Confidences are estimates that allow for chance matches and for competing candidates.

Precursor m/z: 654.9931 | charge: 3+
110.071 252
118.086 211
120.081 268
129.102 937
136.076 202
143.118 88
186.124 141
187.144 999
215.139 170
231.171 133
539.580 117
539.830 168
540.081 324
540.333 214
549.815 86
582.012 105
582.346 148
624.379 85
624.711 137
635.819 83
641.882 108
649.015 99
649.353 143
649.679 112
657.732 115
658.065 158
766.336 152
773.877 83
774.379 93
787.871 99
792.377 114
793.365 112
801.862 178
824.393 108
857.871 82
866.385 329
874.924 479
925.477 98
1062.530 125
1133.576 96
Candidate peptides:
  TITTFEHAHNMRVMKF (0.90)
PTMs: none
Monoisotopic mass: 1961.9604 Da
Precursor error: -1.5 ppm
Matched intensity: 37%
Protein: Elongation factor 2 (EEF2, P13639)
Protein positions: 484-499
Species: Homo sapiens
Observed mass: 1961.957 Da
Marked peaks:
m/z 925.477: y7+
m/z 1062.530: y8+
m/z 1133.576: y9+
m/z 635.819: y10++
m/z 773.877: y12++
m/z 824.393: y13++
m/z 874.924: y14++
m/z 215.139: b2+
m/z 187.144: a2+
m/z 110.071: imm H
m/z 120.081: imm F
m/z 774.379: y12++ isotope

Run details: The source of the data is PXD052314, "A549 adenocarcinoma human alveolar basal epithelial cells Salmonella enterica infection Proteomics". The study covers Escherichia coli and Homo sapiens. Experimental condition: strain: A549; material: cells. Which protease was used? None; the peptides were measured undigested. Precursors were fragmented using HCD; instrument: Orbitrap Exploris 480.